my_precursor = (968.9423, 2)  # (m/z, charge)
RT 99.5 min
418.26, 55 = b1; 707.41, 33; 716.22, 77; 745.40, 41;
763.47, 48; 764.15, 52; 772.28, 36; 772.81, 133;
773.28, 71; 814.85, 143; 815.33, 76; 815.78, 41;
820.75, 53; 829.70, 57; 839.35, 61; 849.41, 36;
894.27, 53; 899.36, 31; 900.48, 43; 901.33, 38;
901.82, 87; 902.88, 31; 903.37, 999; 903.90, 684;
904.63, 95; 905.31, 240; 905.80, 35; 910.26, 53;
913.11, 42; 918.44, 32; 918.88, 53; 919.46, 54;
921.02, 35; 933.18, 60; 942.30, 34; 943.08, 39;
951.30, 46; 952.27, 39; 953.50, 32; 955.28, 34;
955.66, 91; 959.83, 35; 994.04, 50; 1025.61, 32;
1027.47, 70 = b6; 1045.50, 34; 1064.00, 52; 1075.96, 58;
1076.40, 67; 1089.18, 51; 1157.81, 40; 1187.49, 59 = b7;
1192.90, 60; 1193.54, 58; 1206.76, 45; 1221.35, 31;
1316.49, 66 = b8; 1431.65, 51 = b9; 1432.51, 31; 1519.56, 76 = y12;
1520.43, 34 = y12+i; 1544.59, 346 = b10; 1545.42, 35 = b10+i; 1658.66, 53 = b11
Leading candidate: [+304.2071]-LSC[+57.0215]M[+15.9949]TNC[+57.0215]EDINFL
Assignment confidence: fairly confident, 90%
PTMs: a TMTpro tag on the N-terminus, carbamidomethylation on C3, oxidation on M4 and carbamidomethylation on C7 | Elemental formula: C74[13C]7H130N18[15N]2O28S3 | Calculated monoisotopic mass: 1935.8701 Da | Precursor mass error: -0.0 ppm | Neutral mass: 1935.870 Da | Residues whose order the peaks leave open: S2-N6, F12-L13

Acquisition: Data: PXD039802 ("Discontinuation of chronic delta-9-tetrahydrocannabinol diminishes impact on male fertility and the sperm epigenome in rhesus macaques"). Source organism: Macaca mulatta. The sample: run type: fraction series; material: seminal fluid; mixed conditions: pre-THC, moderate THC, heavy THC and post-discontinuation samples plus pooled reference. Protein digestion was performed with trypsin. Spectra were acquired on Orbitrap Fusion. Expect fragment mass errors of up to 0.5 m/z.